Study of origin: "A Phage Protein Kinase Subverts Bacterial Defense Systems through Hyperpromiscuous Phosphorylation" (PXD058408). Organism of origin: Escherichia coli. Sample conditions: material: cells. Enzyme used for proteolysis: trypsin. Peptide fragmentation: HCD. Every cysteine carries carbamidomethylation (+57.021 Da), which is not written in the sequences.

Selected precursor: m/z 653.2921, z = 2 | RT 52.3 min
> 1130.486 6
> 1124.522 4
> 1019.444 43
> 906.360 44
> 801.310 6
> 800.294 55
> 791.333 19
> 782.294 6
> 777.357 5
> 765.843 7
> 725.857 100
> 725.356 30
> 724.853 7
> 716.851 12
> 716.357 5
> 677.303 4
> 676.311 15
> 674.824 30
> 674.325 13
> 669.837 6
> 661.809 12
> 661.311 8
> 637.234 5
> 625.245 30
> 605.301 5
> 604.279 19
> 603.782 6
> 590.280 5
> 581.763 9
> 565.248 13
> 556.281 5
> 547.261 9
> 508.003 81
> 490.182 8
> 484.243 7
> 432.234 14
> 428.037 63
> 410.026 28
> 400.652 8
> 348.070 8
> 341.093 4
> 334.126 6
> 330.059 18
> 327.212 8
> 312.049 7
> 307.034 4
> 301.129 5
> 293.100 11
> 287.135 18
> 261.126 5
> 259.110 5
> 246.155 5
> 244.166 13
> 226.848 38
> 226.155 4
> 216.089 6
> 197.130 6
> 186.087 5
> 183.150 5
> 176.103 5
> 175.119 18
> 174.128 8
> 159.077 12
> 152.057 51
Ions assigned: 175.119 [y1] | 246.155 [y2] | 432.234 [y3] | 547.261 [y4] | 676.311 [y5] | 791.333 [y6] | 906.360 [y7] | 1019.444 [y8] | 159.077 [b2] | 287.135 [b3] | 1130.486 [y9-NH3] | 565.248 [y9-H2O^2]
Candidates, best first:
#1 TGQLDDEDWAR (99%)
Modified residues: none | Calculated monoisotopic mass: 1304.5633 Da | Precursor error: +4.9 ppm | Explained intensity: 21% | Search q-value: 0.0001 | Protein match: Replicative DNA helicase DnaB (dnaB, Q8X5V3) | Neutral mass: 1304.570 Da | Order not fixed by the main ion series: T1-G2